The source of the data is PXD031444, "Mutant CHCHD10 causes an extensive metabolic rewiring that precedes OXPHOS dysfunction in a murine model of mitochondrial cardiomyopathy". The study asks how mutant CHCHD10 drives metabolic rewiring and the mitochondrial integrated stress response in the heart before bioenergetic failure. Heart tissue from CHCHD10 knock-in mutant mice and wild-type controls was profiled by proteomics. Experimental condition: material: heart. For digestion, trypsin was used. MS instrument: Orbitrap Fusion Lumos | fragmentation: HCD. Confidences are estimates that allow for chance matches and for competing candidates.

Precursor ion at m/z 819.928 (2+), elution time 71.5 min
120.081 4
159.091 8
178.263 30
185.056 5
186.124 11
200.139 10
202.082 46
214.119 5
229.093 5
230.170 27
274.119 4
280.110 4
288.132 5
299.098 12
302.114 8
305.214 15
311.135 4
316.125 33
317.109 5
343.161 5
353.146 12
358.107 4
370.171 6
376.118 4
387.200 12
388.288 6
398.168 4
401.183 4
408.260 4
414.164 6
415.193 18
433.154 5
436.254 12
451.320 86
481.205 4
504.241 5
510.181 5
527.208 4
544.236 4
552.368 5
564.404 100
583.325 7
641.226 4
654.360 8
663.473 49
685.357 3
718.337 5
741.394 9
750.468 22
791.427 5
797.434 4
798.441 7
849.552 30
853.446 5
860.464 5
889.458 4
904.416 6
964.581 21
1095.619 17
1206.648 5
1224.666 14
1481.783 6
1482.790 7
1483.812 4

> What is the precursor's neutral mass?
The neutral mass is 1637.841 Da, from (m/z − 1.00728) × 2.

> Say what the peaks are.
564.40 (y2+), 451.32 (y1+), 663.47 (y3+), 202.08 (b2+), 316.13 (b3+), 849.55 (y4+), 964.58 (y5+), 415.19 (b4+), 1095.62 (y6+), 305.21 (cleaved tag), 1224.67 (y7+), 299.10 (b3-NH3+), 387.20 (a4+), 186.12 (NV-CO internal), 159.09 (immonium W), 302.11 (DW internal), 229.09 (NN internal), 185.06 (b2-NH3+), 214.12 (NV internal), 288.13 (a3+), 1206.65 (y7-H2O+), 433.15 (MDW internal), 343.16 (NVE internal), 398.17 (b4-NH3+), 527.21 (b5-NH3+), 358.11 (EMD-H2O internal), 544.24 (b5+), 401.18 (DWV internal), 376.12 (EMD internal), 274.12 (DW-CO internal)

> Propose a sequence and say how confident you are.
* SNNVEMDWVLK[+304.2071] [almost certain]

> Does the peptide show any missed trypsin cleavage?
None.

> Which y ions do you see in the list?
y1, y2, y3, y4, y5, y6 and y7.

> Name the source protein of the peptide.
Heterogeneous nuclear ribonucleoprotein H (Hnrnph1, O35737), residues 88 to 98.

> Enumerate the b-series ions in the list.
b2, b3, b4 and b5.